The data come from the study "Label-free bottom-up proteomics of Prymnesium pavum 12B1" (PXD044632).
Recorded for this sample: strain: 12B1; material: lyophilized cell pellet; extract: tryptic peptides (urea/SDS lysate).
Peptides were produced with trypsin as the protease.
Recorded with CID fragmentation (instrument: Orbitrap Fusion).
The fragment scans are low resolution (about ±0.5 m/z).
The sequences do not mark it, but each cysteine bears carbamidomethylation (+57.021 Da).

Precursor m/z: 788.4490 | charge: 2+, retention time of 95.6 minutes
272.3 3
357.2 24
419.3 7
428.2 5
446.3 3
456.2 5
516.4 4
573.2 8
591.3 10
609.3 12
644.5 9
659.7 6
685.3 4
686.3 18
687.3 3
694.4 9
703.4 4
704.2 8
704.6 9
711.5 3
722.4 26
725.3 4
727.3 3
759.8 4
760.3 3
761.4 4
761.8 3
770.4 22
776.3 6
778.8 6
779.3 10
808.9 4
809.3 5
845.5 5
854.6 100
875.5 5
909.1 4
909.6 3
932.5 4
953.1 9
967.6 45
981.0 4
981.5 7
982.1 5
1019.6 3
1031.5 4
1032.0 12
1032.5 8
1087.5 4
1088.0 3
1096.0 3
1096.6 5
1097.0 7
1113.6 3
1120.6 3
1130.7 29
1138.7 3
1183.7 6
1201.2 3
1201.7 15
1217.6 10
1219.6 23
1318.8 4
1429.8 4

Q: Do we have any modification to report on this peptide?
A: Nope.

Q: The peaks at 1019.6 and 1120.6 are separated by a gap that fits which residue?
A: Subtraction gives 101.0, which matches the residue mass of threonine (T) (101.0).

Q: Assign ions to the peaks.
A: 357.2: y3; 456.2: y4; 644.5: y6; 854.6: y8; 967.6: y9; 1130.7: y10; 1217.6: y11; 1318.8: y12; 703.4: y13^2+; 446.3: b5; 609.3: b6; 722.4: b7; 932.5: b9; 1019.6: b10; 1120.6: b11; 1219.6: b12; 1429.8: b14; 1113.6: y10-NH3; 428.2: b5-H2O; 591.3: b6-H2O; 1201.7: b12-H2O; 694.4: a7 or y13-H2O^2+; 779.3: prec-H2O^2+

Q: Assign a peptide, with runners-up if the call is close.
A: GISTSYLPISTVPIK, probability 99%

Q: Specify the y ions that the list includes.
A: y3, y4, y6, y8, y9, y10, y11, y12 and y13.